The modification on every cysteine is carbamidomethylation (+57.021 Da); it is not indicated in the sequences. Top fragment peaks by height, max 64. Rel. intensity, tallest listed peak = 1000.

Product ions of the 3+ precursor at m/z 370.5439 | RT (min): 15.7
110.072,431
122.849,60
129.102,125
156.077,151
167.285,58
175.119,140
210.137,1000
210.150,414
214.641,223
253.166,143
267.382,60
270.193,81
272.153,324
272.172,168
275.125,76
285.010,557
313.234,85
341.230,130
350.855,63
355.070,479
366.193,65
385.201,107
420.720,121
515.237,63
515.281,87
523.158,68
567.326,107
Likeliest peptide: LRAPEDRPR (99%)
Modifications: none | Formula: C46H80N18O14 | Calculated monoisotopic mass: 1108.6101 Da | Error: -0.2 ppm | Matched intensity: 30% | Bond coverage: 6 of 8 | Residues whose order the peaks leave open: L1-R2, P4-E5
Interpreted peaks: 175.119 = y1, 272.172 = y2, 214.641 = y3++, 272.153 = y4++, 385.201 = y6++, 420.720 = y7++, 270.193 = b2, 341.230 = b3, 567.326 = b5, 253.166 = b2-NH3, 313.234 = a3

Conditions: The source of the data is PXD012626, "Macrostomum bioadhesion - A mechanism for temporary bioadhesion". The analysed material came from Macrostomum lignano. The sample: strain: DV1. The protease used was trypsin. The peptide ions were fragmented by HCD; the mass spectrometer was Q Exactive.